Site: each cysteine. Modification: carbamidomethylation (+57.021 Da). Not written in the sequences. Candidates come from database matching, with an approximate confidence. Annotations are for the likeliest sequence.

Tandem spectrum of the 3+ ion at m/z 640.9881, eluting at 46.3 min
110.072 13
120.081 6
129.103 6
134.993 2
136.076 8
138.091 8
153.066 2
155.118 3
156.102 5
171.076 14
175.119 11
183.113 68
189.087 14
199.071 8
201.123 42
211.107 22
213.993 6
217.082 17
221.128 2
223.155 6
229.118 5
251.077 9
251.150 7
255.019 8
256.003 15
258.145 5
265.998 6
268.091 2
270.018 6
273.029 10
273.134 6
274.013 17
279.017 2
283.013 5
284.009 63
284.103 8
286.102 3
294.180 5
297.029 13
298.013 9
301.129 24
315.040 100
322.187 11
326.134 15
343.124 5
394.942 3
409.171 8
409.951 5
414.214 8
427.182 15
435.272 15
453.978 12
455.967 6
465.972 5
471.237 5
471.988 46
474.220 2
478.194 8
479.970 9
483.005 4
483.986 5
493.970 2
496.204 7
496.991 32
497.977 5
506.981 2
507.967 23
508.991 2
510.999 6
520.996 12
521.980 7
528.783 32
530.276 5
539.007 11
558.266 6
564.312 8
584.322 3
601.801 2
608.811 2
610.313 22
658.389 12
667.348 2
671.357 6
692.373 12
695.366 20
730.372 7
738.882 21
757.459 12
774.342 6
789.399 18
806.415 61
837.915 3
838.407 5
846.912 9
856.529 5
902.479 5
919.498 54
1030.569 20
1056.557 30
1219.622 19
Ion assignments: 175.119 y(1) +R, 322.187 y(2) +F, 435.272 y(3) +I, 564.312 y(4) +E, 692.373 y(5) +Q, 806.415 y(6) +N, 919.498 y(7) +I, 1056.557 y(8) +H, 528.783 y(8)^2, 1219.622 y(9) +Y, 610.313 y(9)^2, 695.366 y(11)^2 +GI, 738.882 y(12)^2 +S, 789.399 y(13)^2 +T, 846.912 y(14)^2 +D, 229.118 b(2) +EV, 558.266 b(10)^2, 902.479 y(7)-17, 601.801 y(9)-17^2, 730.372 y(12)-17^2, 837.915 y(14)-18^2, 838.407 y(14)-17^2, 211.107 b(2)-18, 326.134 b(3)-18, 427.182 b(4)-18, 201.123 a(2), 258.145 internal-SGI, 414.214 internal-IYH, 471.237 internal-GIYH, 110.072 Imm-H, 120.081 Imm-F, 136.076 Imm-Y
Leading candidate: EVDTSGIYHINQEIFR [very strong, 99%]
Mods: none
Molecular formula: C85H129N23O28
Theoretical neutral mass: 1919.9377 Da
Cleavages seen: 13 of 15
Organism: Homo sapiens
Observed mass: 1919.942 Da

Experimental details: The biological material was derived from Homo sapiens. Fragmentation was carried out by HCD.